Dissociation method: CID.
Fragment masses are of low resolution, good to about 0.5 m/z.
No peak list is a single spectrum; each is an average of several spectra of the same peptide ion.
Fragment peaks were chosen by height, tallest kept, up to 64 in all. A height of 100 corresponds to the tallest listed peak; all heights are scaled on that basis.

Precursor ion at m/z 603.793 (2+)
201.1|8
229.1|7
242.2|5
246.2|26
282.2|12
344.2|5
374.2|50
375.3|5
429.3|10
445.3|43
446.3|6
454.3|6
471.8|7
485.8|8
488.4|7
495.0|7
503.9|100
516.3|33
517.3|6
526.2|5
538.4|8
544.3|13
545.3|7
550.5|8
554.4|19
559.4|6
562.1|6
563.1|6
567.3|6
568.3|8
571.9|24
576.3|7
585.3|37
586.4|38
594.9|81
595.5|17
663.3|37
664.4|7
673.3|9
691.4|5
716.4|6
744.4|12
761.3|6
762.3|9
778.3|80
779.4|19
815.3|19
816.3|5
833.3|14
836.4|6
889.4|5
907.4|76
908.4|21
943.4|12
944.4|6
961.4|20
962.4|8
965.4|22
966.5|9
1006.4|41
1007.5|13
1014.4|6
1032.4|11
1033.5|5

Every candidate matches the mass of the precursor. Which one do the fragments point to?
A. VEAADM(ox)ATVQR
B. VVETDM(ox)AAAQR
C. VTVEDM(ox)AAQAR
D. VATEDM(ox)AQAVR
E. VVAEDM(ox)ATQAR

C, VTVEDM(ox)AAQAR. Count the b and y ions that match: 7 for A, 12 for B, 19 for C, 6 for D and 6 for E.

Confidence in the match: high
Annotated peaks:
y2	246.2
y3	374.2
y4	445.3
y5	516.3
y6	663.3
y7	778.3
y8	907.4
y8^2	454.3
y9	1006.4
y9^2	503.9
y10^2	554.4
b2	201.1
b4	429.3
b5	544.3
b6	691.4
b7	762.3
b8	833.3
b9	961.4
b10	1032.4
y2-NH3	229.1
y7-NH3	761.3
y8-H2O	889.4
b3-H2O	282.2
b5-H2O	526.2
b6-H2O	673.3
b7-H2O	744.4
b8-H2O	815.3
b9-H2O	943.4
b10-H2O	1014.4
parent-H2O^2	594.9
y3 iso1	375.3
y4 iso1	446.3
y5 iso1	517.3
y6 iso1	664.4
y7 iso1	779.4
b8-H2O iso1	816.3
y8 iso1	908.4
b9 iso1	962.4
y9 iso1	1007.5
b10 iso1	1033.5